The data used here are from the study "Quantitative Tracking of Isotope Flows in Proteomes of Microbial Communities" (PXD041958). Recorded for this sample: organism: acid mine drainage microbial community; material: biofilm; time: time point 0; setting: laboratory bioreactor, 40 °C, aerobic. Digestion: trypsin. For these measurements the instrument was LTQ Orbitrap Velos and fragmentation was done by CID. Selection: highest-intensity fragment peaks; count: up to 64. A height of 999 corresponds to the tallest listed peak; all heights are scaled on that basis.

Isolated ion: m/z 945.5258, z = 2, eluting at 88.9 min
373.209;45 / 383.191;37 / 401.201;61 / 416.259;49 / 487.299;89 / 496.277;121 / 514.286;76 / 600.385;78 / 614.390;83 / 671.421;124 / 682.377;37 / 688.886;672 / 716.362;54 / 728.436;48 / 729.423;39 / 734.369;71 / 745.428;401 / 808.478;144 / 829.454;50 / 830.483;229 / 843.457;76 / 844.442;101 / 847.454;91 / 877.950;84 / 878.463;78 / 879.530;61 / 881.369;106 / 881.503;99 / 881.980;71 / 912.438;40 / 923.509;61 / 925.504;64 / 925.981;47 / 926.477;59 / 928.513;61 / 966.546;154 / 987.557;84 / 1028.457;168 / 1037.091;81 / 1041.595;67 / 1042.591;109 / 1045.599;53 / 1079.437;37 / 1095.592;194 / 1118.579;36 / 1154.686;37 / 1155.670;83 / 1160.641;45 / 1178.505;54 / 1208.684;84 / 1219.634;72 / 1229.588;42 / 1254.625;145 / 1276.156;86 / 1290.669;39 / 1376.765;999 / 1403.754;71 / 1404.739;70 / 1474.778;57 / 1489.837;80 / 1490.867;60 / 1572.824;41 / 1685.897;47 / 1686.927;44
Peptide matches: {"TEGILPALESAHAIAGAIR": 0.99}
PTMs: none
Bond coverage: 11 of 18
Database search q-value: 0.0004
Precursor neutral mass: 1889.037 Da
Residues the ladder does not order: T1-E2, G3-I4, P6-A7, S10-A11, G16-R19
What each peak is:
- 416.26: y4
- 487.30: y5
- 600.39: y6
- 671.42: y7
- 808.48: y8
- 966.55: y10
- 1095.59: y11
- 1208.68: y12
- 1376.77: y14
- 688.89: y14++
- 1489.84: y15
- 745.43: y15++
- 830.48: y17++
- 401.20: b4
- 514.29: b5
- 682.38: b7
- 1219.63: b12
- 1290.67: b13
- 1403.75: b14
- 1474.78: b15
- 383.19: b4-H2O
- 496.28: b5-H2O
- 373.21: a4